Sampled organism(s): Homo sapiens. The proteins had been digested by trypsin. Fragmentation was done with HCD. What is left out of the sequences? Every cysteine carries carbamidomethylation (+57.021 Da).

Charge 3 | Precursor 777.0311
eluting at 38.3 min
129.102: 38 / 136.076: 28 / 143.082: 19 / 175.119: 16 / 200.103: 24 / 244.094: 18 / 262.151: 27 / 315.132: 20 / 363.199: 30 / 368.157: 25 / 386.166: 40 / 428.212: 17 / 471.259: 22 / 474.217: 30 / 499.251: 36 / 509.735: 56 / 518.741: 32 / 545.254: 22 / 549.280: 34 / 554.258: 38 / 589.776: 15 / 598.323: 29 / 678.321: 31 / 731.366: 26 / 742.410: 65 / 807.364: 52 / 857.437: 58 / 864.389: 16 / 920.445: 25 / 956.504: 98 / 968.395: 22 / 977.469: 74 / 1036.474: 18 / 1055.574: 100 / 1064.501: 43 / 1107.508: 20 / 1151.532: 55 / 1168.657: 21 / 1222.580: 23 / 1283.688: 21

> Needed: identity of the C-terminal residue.
Arginine, written R.

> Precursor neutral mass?
2328.071 Da, which is the difference m/z − 1.00728 multiplied by 3.

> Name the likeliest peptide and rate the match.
{"KASATCSSATAAASSGLEEWTSR": "near certain, 99%"}

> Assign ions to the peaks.
- AA internal, 143.082
- y1, 175.119
- y2, 262.151
- y3, 363.199
- b10-H2O^2+, 474.217
- b11-H2O^2+, 509.735
- b11^2+, 518.741
- b12-H2O^2+, 545.254
- y4, 549.280
- b12^2+, 554.258
- b13^2+, 589.776
- y5, 678.321
- y6, 807.364
- b9, 864.389
- y7, 920.445
- y8, 977.469
- b11, 1036.474
- y9, 1064.501
- b12, 1107.508
- y10, 1151.532
- y11, 1222.580